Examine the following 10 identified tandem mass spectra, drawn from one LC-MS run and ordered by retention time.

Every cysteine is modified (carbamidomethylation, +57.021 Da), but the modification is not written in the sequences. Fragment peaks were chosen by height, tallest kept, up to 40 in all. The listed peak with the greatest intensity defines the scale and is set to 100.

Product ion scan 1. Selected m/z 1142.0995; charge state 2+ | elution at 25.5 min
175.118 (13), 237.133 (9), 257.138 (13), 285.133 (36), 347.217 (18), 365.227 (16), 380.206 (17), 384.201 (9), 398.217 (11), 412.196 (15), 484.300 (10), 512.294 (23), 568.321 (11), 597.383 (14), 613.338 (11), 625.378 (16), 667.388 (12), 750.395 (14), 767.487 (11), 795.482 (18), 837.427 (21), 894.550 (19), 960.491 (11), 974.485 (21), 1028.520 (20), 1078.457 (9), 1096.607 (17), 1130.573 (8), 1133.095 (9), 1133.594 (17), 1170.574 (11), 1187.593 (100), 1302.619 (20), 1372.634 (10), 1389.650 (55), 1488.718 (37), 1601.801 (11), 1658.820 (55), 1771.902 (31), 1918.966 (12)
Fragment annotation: 175.118 -> y1, 237.133 -> internal VH, 257.138 -> internal HF-CO, 285.133 -> internal HF, 347.217 -> b3-H2O, 365.227 -> b3, 384.201 -> internal VHF, 398.217 -> internal HFL, 484.300 -> a4, 512.294 -> b4, 597.383 -> a5, 613.338 -> y5, 625.378 -> b5, 750.395 -> y6, 767.487 -> a7, 795.482 -> b7, 837.427 -> y7, 894.550 -> b8, 974.485 -> y8, 1028.520 -> y19^2+, 1096.607 -> b10, 1130.573 -> y10, 1133.095 -> p-H2O^2+, 1133.594 -> p-NH3^2+, 1170.574 -> y11-NH3, 1187.593 -> y11, 1302.619 -> y12, 1372.634 -> y13-NH3, 1389.650 -> y13, 1488.718 -> y14, 1601.801 -> y15, 1658.820 -> y16, 1771.902 -> b17, 1918.966 -> y18
Possible identities:
1. KVHFLGLVSDGGVHSHTSHLR	0.99
Error: -8.2 ppm | Stretches of unproven order: K1-V2, G12-V13, S18-L20

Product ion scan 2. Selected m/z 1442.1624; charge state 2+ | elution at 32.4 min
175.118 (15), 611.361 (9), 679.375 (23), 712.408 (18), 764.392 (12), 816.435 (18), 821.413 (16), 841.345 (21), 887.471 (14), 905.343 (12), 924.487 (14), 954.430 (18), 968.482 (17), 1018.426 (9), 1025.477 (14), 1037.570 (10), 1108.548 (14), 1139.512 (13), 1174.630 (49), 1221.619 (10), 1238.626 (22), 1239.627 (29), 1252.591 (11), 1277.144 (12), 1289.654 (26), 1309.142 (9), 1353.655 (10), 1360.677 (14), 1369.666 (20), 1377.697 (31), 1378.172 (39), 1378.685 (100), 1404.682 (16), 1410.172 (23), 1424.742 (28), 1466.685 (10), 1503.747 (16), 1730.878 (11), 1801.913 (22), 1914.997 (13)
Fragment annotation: 175.118 -> y1, 611.361 -> y5, 712.408 -> y6, 841.345 -> b8-CH4SO, 905.343 -> b8, 924.487 -> y8-CH4SO, 954.430 -> b9-CH4SO, 1018.426 -> b9, 1037.570 -> y9-CH4SO, 1139.512 -> b11-CH4SO, 1174.630 -> y10-CH4SO, 1238.626 -> y10, 1239.627 -> y10 13C, 1252.591 -> b12-CH4SO, 1289.654 -> y11-CH4SO, 1353.655 -> y11, 1404.682 -> y12-CH4SO, 1410.172 -> p-CH4SO^2+, 1466.685 -> b14-CH4SO, 1503.747 -> y13-CH4SO, 1730.878 -> y15-CH4SO, 1801.913 -> y16-CH4SO, 1914.997 -> y17-CH4SO
Possible identities:
1. SDGM(+15.99)PTYHLANIVDDHLM(+15.99)ETSHVIR	0.90
Error: -7.8 ppm | Stretches of unproven order: S1-H8, A10-D14, H16-E19, S21-I24

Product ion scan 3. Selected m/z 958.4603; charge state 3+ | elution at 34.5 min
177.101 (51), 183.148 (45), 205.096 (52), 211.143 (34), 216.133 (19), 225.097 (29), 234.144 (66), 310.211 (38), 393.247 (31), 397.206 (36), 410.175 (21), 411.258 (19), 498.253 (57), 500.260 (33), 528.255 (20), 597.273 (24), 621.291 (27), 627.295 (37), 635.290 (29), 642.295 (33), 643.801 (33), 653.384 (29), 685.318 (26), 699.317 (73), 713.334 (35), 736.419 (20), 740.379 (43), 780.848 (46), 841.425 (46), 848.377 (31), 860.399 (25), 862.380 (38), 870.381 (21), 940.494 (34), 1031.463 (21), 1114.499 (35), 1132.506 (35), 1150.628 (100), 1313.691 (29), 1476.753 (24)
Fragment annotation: 177.101 -> a2, 183.148 -> internal PI-CO, 205.096 -> b2, 211.143 -> internal PI, 216.133 -> y2-H2O, 225.097 -> internal SH, 234.144 -> y2, 310.211 -> internal PIV, 397.206 -> y3, 410.175 -> internal SHNA, 411.258 -> internal PIVT, 498.253 -> y4, 500.260 -> a5, 528.255 -> b5, 627.295 -> y5, 635.290 -> b12^2+, 642.295 -> b6, 653.384 -> internal PIVTLE, 699.317 -> b13^2+, 713.334 -> b7, 740.379 -> y6, 780.848 -> b14^2+, 841.425 -> y7, 860.399 -> b8, 862.380 -> b15^2+, 940.494 -> y8, 1031.463 -> b10, 1114.499 -> b11-H2O, 1132.506 -> b11, 1150.628 -> y10, 1313.691 -> y11, 1476.753 -> y12
Possible identities:
1. GFVSHNAFGNTHQYYPIVTLETYSK	0.99
Error: -8.0 ppm | Stretches of unproven order: G1-F2, V3-H5, G9-N10, P16-I17, S24-K25

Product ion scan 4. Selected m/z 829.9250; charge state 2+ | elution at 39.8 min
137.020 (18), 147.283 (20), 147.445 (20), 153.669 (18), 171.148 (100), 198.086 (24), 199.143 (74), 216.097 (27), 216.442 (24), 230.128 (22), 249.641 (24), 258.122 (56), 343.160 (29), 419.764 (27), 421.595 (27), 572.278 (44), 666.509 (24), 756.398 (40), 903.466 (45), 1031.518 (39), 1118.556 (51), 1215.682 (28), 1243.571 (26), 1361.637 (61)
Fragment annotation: 171.148 -> a2, 198.086 -> internal QS-H2O, 199.143 -> b2, 216.097 -> internal QS, 343.160 -> internal VDQ, 572.278 -> y4, 756.398 -> b7, 903.466 -> b8, 1031.518 -> y8, 1118.556 -> y9, 1361.637 -> y11
Possible identities:
1. VVVDQSQFALYFSR	0.99
Error: -6.6 ppm | Stretches of unproven order: D4-Q5, A9-L10, Y11-R14

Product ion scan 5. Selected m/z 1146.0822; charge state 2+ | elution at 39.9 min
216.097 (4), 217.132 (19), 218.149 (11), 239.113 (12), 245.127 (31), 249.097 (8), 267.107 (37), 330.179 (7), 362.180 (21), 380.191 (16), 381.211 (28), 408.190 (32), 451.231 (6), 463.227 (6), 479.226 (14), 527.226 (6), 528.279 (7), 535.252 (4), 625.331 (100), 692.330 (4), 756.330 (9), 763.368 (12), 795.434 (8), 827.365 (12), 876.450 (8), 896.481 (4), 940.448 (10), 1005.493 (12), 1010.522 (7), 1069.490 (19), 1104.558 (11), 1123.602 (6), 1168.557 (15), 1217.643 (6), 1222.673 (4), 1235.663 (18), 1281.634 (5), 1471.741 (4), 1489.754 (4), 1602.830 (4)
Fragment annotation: 216.097 -> internal NT, 217.132 -> internal PF-CO, 218.149 -> y2, 239.113 -> a2, 245.127 -> internal PF, 249.097 -> b2-H2O, 267.107 -> b2, 362.180 -> b3-H2O, 380.191 -> b3, 381.211 -> y3, 408.190 -> internal PFY, 463.227 -> b4-CH4SO, 479.226 -> internal PFYA, 527.226 -> b4, 528.279 -> y4, 625.331 -> y5, 692.330 -> b6-CH4SO, 756.330 -> b6, 763.368 -> b7-CH4SO, 795.434 -> y7, 827.365 -> b7, 876.450 -> b8-CH4SO, 896.481 -> y8, 940.448 -> b8, 1005.493 -> b9-CH4SO, 1010.522 -> y9, 1069.490 -> b9, 1104.558 -> b10-CH4SO, 1123.602 -> y10, 1168.557 -> b10, 1217.643 -> b11-CH4SO, 1222.673 -> y11, 1281.634 -> b11, 1489.754 -> b14-CH4SO, 1602.830 -> b15-CH4SO
Possible identities:
1. HEIM(+15.99)TQALEVLNTGIPFYAK	0.99
Error: -7.4 ppm | Stretches of unproven order: H1-E2, T5-Q6, G14-I15, A19-K20

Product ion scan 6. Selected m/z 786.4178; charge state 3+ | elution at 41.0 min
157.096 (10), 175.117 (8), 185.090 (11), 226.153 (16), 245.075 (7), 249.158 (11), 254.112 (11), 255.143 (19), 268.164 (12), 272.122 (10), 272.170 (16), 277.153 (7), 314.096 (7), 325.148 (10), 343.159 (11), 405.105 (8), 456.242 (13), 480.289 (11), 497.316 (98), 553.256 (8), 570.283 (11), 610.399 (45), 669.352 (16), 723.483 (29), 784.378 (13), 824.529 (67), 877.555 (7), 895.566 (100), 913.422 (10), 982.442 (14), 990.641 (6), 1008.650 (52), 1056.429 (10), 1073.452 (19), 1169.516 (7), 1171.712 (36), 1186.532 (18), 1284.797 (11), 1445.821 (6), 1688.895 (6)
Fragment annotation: 157.096 -> a2, 175.117 -> y1, 185.090 -> b2, 226.153 -> internal PK, 245.075 -> internal DE, 249.158 -> internal LY-CO, 254.112 -> b3-H2O, 255.143 -> y2-NH3, 272.122 -> b3, 272.170 -> y2, 277.153 -> internal LY, 325.148 -> b4-H2O, 343.159 -> b4, 405.105 -> internal DEC, 456.242 -> b5, 480.289 -> y4-NH3, 497.316 -> y4, 553.256 -> b6-NH3, 570.283 -> b6, 610.399 -> y5, 669.352 -> b7, 723.483 -> y6, 784.378 -> b8, 824.529 -> y7, 877.555 -> y8-H2O, 895.566 -> y8, 913.422 -> b9, 990.641 -> y9-H2O, 1008.650 -> y9, 1056.429 -> b10-NH3, 1073.452 -> b10, 1169.516 -> b11-NH3, 1171.712 -> y10, 1186.532 -> b11, 1284.797 -> y11, 1688.895 -> y14
Possible identities:
1. SPSALNVDECLYLATIIPKPR	0.95
Error: -6.1 ppm | Stretches of unproven order: S1-P2, P18-K19

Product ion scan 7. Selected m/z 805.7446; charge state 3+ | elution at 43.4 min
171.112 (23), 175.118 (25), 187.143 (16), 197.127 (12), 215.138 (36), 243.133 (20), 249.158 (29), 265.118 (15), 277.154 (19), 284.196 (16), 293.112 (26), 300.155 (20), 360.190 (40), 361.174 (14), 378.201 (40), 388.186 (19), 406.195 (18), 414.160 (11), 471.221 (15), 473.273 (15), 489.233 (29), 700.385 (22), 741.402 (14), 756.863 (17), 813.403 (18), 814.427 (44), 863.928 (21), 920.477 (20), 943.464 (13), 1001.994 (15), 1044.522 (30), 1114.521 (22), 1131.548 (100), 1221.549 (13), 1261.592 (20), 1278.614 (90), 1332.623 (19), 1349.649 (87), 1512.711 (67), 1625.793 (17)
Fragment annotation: 171.112 -> b2, 187.143 -> internal LT-CO, 197.127 -> internal LT-H2O, 215.138 -> internal LT, 243.133 -> internal IE, 249.158 -> internal YL-CO, 265.118 -> internal EY-CO, 277.154 -> internal YL, 284.196 -> b3, 293.112 -> internal EY, 300.155 -> internal GIE, 360.190 -> internal YLT-H2O, 378.201 -> internal YLT, 388.186 -> internal IEY-H2O, 406.195 -> internal IEY, 700.385 -> y5, 756.863 -> y12^2+, 813.403 -> y13^2+, 814.427 -> y6, 863.928 -> y14^2+, 920.477 -> y15^2+, 943.464 -> y7, 1001.994 -> y16^2+, 1044.522 -> y8, 1114.521 -> y9-NH3, 1131.548 -> y9, 1261.592 -> y10-NH3, 1278.614 -> y10, 1332.623 -> y11-NH3, 1349.649 -> y11, 1512.711 -> y12, 1625.793 -> y13
Possible identities:
1. LGIEYLTLYAFSTENWNRPK	0.99
Error: -6.2 ppm | Stretches of unproven order: L1-G2, W16-K20

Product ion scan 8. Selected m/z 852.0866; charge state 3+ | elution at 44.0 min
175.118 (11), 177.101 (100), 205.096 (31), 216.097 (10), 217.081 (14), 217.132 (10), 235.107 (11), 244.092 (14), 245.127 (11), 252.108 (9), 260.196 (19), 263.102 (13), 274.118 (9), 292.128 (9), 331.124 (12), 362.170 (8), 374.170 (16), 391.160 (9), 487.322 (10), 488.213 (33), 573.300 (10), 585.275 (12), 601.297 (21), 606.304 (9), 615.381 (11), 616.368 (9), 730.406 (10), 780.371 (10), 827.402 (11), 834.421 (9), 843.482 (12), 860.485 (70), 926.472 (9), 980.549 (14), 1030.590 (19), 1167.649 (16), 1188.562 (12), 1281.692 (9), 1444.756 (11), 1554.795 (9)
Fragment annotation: 177.101 -> a2, 205.096 -> b2, 216.097 -> internal SQ, 217.132 -> internal PF-CO, 235.107 -> internal FS, 244.092 -> internal QD, 245.127 -> internal PF, 252.108 -> internal NH, 260.196 -> y2, 263.102 -> internal DF, 274.118 -> b3-H2O, 292.128 -> b3, 331.124 -> internal SQD, 362.170 -> internal DFV, 374.170 -> internal PFE, 391.160 -> internal QDF, 487.322 -> y4, 488.213 -> internal PFEN, 601.297 -> internal PFENI, 616.368 -> y5, 860.485 -> y7, 1030.590 -> y9, 1167.649 -> y10, 1281.692 -> y11, 1444.756 -> y12
Possible identities:
1. GFSSQDFVEIYNHGIPFENILK	0.90
Error: -6.3 ppm | Stretches of unproven order: G1-F2, S4-I10, G14-I15, P16-F17, N19-I20, L21-K22

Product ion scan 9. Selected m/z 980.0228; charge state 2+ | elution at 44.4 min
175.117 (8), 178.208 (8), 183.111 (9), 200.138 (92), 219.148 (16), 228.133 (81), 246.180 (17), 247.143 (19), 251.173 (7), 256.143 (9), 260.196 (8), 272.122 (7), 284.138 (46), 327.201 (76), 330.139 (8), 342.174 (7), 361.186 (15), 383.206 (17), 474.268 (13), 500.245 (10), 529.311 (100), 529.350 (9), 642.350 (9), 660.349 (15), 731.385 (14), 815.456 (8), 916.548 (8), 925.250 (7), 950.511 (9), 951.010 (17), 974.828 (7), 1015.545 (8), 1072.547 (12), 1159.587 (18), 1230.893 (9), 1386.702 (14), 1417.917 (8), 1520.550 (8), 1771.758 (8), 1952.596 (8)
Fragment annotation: 200.138 -> a2, 219.148 -> internal VF-CO, 228.133 -> b2, 246.180 -> y2, 247.143 -> internal VF, 256.143 -> internal PW-CO, 284.138 -> internal PW, 327.201 -> b3, 330.139 -> internal SGNA, 342.174 -> internal GNAV, 361.186 -> internal FVN, 383.206 -> internal PWV, 474.268 -> b4, 529.311 -> y4, 660.349 -> y5, 731.385 -> y6, 1072.547 -> y10, 1159.587 -> y11, 1386.702 -> y13
Possible identities:
1. NIVFVNISGNAVAMPWVK	0.99
Error: -7.0 ppm | Stretches of unproven order: N1-I2, N6-I7, G9-V12, P15-W16, V17-K18

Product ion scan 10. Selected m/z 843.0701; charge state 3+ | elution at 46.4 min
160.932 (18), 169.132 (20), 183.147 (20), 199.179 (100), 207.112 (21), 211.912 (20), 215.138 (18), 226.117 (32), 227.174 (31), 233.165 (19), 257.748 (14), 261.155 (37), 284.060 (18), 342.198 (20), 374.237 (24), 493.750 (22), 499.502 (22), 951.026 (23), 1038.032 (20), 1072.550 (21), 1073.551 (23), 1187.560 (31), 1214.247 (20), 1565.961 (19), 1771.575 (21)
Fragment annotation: 199.179 -> a2, 227.174 -> b2, 261.155 -> y2, 342.198 -> internal ILD, 374.237 -> y3, 1072.550 -> y8, 1073.551 -> y8 13C, 1187.560 -> y9
Possible identities:
1. ILESFM(+15.99)DDFILDYKEMFLNK	0.90
Error: -7.0 ppm | Stretches of unproven order: E3-L11, Y13-F17, N19-K20

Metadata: The sample under study is from Flavobacterium johnsoniae UW101. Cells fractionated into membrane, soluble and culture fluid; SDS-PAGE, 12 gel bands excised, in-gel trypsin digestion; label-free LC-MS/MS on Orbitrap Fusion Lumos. Sample conditions: strain: UW101; material: soluble fraction; extract: SDS-PAGE gel bands, trypsin digest. The digestion used trypsin. MS used: Orbitrap Fusion Lumos.